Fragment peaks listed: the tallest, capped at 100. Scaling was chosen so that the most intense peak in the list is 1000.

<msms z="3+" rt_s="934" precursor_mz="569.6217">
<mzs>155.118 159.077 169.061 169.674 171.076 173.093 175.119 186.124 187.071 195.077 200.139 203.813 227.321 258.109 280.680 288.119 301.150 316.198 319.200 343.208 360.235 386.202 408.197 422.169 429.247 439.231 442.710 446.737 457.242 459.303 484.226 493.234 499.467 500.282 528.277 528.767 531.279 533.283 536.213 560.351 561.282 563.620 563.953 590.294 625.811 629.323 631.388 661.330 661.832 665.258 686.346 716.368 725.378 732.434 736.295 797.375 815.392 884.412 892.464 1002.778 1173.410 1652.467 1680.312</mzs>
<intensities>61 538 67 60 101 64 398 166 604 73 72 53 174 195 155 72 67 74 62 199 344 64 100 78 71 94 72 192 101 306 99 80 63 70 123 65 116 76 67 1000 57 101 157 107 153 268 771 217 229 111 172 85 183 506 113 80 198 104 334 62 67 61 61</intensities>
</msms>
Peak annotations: 159.08: a2+; 169.06: b2-H2O+; 173.09: int(AT); 175.12: y1+; 186.12: int(GK); 187.07: b2+; 200.14: int(AK); 258.11: b3+; 280.68: y5++; 288.12: int(TGE); 301.15: int(AATG); 316.20: y6++; 343.21: y3-NH3+; 360.24: y3+; 386.20: b4+; 408.20: b9++; 429.25: a5+; 439.23: b5-H2O+; 446.74: y8++; 457.24: b5+; 459.30: y4+; 500.28: a6+; 528.28: b6+; 531.28: y16+++; 560.35: y5+; 563.62: prec-H2O+++; 563.95: prec-H2O+++ 13C; 590.29: y11++; 625.81: y12++; 629.32: b7+; 631.39: y6+; 661.33: y13++; 661.83: y13++ 13C; 686.35: b8+; 716.37: y14-H2O++; 725.38: y14++; 732.43: y7+; 797.38: b9-H2O+; 815.39: b9+; 892.46: y8+
Peptide matches:
1) DAAKAATGEC[Carbamidomethyl]TATVGKR [99%]
Mods: carbamidomethylation on C10 | Chemical formula: C68H119N23O26S | Bonds covered: 15 of 16 | Observed mass: 1705.843 Da

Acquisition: Sample details: material: plasma. Digestion was done with trypsin. For these spectra the fragmentation method was HCD.